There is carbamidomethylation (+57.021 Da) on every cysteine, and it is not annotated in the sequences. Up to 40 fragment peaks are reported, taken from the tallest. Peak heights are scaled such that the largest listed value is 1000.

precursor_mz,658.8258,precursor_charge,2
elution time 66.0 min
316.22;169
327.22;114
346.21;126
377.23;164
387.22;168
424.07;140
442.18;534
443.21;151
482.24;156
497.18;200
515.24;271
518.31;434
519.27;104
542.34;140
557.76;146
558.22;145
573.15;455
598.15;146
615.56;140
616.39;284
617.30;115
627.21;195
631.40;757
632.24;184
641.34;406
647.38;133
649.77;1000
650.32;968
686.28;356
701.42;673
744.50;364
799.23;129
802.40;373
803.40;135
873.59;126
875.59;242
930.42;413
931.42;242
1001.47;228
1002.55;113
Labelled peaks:
mz,ion
346.21,y3
518.31,y5
631.40,y6
316.22,y6(2+)
744.50,y7
875.59,y8
327.22,b3
442.18,b4
573.15,b5
686.28,b6
649.77,p-H2O(2+)
443.21,b4 iso1
519.27,y5 iso1
632.24,y6 iso1
Shortlist:
1. [Gln->pyro-Glu]-QNTDMLLGDAKK	0.99
Elemental formula: C55H93N15O20S | Precursor mass error: -5.4 ppm | Bonds covered: 6 of 11 | Source protein: NAD(P) transhydrogenase, mitochondrial (AB1Y20_018514, A0AB34JNV4) | Protein positions: 1022-1033 | Precursor neutral mass: 1315.637 Da

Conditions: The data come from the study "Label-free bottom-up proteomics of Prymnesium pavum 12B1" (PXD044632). Sample source (organism): Prymnesium parvum. Experimental condition: strain: 12B1; material: lyophilized cell pellet; extract: tryptic peptides (urea/SDS lysate). For digestion, trypsin was used. MS2 spectra: CID, acquired on Orbitrap Fusion. Fragment masses are of low resolution, good to about 0.5 m/z.